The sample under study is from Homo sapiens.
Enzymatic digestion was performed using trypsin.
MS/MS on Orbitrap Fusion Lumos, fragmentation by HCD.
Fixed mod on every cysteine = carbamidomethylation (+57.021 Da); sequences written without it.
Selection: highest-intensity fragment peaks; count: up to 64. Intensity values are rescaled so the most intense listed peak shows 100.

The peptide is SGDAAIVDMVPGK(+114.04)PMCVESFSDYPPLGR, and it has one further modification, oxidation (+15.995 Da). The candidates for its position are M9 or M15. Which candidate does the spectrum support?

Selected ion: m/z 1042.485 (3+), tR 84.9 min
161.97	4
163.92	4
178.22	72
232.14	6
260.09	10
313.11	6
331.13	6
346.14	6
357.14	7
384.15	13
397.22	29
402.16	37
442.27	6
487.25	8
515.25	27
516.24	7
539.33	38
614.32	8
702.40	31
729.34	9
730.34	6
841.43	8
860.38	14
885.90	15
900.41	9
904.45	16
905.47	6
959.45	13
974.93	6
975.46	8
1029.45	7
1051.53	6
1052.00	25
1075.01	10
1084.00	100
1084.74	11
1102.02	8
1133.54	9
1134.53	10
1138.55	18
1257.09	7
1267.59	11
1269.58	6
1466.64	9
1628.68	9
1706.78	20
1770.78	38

Assigned site M15: SGDAAIVDMVPGK(+114.04)PM(+15.99)CVESFSDYPPLGR. For y15^2+ at 885.90, y18^2+ at 1084.00 and y15 at 1770.78, M15 gives a match and placement on M9 gives none.

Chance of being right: 0.99
Fragment matches:
232.14 → y2
260.09 → b3
313.11 → b4-H2O
331.13 → b4
346.14 → VDM internal
384.15 → b5-H2O
397.22 → PGK(+114.04) internal
402.16 → b5
442.27 → y4
487.25 → a6
515.25 → b6
539.33 → y5
614.32 → b7
702.40 → y6
729.34 → b8
860.38 → b9
885.90 → y15^2+
904.45 → y8
959.45 → b10
1029.45 → b19-NH3^2+
1051.53 → y9
1052.00 → y18-CH4SO^2+
1075.01 → y18-H2O^2+
1084.00 → y18^2+
1133.54 → y19^2+
1138.55 → y10
1267.59 → y11
1706.78 → y15-CH4SO
1770.78 → y15